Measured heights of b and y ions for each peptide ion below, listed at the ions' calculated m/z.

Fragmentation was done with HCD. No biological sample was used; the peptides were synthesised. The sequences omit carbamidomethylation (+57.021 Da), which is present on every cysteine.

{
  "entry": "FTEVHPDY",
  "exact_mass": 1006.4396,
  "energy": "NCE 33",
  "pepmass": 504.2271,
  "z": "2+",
  "peaks": [[182.0812,200,"y1"],[249.1234,250,"b2"],[297.1081,110,"y2"],[378.1660,40,"b3"],[394.1609,999,"y3"],[430.6929,30,"y7^2"],[531.2198,340,"y4"],[614.2933,50,"b5"],[630.2882,210,"y5"],[759.3308,589,"y6"],[860.3785,859,"y7"]]
}

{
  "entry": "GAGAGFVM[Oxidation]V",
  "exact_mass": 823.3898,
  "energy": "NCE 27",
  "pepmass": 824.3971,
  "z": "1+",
  "peaks": [[265.1216,200,"y2"],[364.1901,470,"y3"],[461.2143,470,"b6"],[511.2585,130,"y4"],[560.2827,999,"b7"],[568.2800,150,"y5"],[639.3171,60,"y6"],[696.3385,220,"y7"],[707.3181,450,"b8"]]
}

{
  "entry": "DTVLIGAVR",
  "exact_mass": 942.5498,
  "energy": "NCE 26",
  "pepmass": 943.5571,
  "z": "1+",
  "peaks": [[175.1190,220,"y1"],[316.1503,80,"b3"],[402.2459,40,"y4"],[429.2344,230,"b4"],[542.3184,60,"b5"],[599.3399,80,"b6"],[670.3770,160,"b7"],[769.4454,80,"b8"],[828.5302,999,"y8"]]
}

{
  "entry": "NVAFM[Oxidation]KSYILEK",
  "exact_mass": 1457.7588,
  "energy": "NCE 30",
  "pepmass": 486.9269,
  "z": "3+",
  "peaks": [[147.1128,529,"y1"],[214.1186,330,"b2"],[251.6654,10,"y4^2"],[276.1554,190,"y2"],[285.1557,50,"b3"],[333.1971,10,"y5^2"],[389.2395,340,"y3"],[440.7606,20,"y7^2"],[502.3235,190,"y4"],[514.2783,310,"y8^2"],[587.8124,410,"y9^2"],[623.3311,999,"y10^2"],[665.3868,190,"y5"],[672.8652,70,"y11^2"],[752.4189,340,"y6"],[880.5139,330,"y7"],[1027.5492,90,"y8"]]
}

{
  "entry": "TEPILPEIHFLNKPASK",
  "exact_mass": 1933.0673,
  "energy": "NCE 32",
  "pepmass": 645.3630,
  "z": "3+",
  "peaks": [[147.1128,50,"y1"],[231.0975,480,"b2"],[234.1448,70,"y2"],[305.1819,20,"y3"],[328.1503,10,"b3"],[402.2347,290,"y4"],[521.2957,100,"y9^2"],[530.3297,50,"y5"],[577.8376,140,"y10^2"],[642.3589,50,"y11^2"],[644.3726,110,"y6"],[645.8583,110,"b11^2"],[690.8853,999,"y12^2"],[747.4274,609,"y13^2"],[757.4567,120,"y7"],[803.9694,120,"y14^2"],[852.4958,310,"y15^2"],[904.5251,170,"y8"],[1041.5840,170,"y9"],[1154.6681,40,"y10"],[1283.7107,10,"y11"],[1380.7634,140,"y12"]]
}

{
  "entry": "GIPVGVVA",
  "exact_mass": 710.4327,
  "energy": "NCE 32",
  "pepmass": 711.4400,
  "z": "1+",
  "peaks": [[171.1128,50,"b2"],[189.1234,120,"y2"],[268.1656,350,"b3"],[345.2133,120,"y4"],[367.2340,330,"b4"],[424.2554,180,"b5"],[523.3239,360,"b6"],[541.3344,999,"y6"],[622.3923,90,"b7"]]
}